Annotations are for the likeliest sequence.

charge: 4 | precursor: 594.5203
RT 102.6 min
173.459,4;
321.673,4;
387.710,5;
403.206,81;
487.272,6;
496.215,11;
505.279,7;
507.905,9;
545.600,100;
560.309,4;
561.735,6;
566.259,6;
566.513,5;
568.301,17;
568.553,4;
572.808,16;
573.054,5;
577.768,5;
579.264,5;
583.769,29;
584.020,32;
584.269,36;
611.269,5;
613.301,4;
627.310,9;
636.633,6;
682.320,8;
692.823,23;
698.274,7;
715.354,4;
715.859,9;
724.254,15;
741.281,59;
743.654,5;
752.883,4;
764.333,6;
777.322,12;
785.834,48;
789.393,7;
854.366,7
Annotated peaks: y(13)(3+) at 545.600, y(6)(2+) at 403.206, b(7) at 741.281, b(14)(2+) at 785.834, y(11)(2+) at 692.823, b(9)(2+) at 496.215, y(12)(3+) at 507.905, y(10)(2+) at 627.310, y(17)(3+) at 682.320, y(4) at 505.279, b(8) at 854.366, y(4)-18 at 487.272, y(16)(3+) at 636.633, b(10)(2+) at 561.735, y(9)(2+) at 577.768, b(19)(3+) at 743.654, b(11)(2+) at 611.269, y(5)(2+) at 321.673
Candidate peptides:
#1 [Carbamyl]-ASEHASDIHMVSFDYHQMVK - moderate, 70%
Precursor neutral mass: 2374.052 Da

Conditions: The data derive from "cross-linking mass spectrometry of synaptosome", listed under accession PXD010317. In terms of species, the sample is from Mus musculus. Proteins were proteolysed with trypsin. Instrument: LTQ Orbitrap Elite (fragmentation by CID).